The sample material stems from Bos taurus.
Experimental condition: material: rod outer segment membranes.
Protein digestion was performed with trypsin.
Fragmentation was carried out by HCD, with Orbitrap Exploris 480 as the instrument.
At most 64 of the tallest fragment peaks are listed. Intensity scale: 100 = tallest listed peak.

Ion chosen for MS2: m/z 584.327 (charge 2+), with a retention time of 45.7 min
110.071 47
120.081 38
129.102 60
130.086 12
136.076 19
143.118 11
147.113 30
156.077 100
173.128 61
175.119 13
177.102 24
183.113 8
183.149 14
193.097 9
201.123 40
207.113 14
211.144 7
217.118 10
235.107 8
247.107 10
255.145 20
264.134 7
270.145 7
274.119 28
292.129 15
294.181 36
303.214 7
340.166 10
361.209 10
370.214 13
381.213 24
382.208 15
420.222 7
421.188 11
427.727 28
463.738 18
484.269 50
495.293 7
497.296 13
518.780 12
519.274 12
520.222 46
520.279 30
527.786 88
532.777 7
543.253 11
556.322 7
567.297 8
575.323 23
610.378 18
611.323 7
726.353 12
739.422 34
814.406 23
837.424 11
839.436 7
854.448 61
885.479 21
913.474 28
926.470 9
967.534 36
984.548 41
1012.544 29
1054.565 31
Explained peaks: imm H (110.071), y1-H2O (129.102), y1-NH3 (130.086), y1 (147.113), a2 (173.128), b2-H2O (183.113), b2 (201.123), y2 (303.214), y5-H2O++ (361.209), y5++ (370.214), y6++ (427.727), y7++ (484.269), y3 (497.296), y8-H2O++ (518.780), y8-NH3++ (519.274), y8++ (527.786), p-H2O++ (575.323), y4 (610.378), y5 (739.422), y6-NH3 (837.424), y6 (854.448), y7 (967.534), y8 (1054.565)
Rank 1: LSLDELH[+57.0215]RK (0.90)
Monoisotopic mass: 1166.6408 Da | Intensity explained: 48% | Cleavages seen: 8 of 8 | Precursor neutral mass: 1166.639 Da | Order not shown by the fragments: none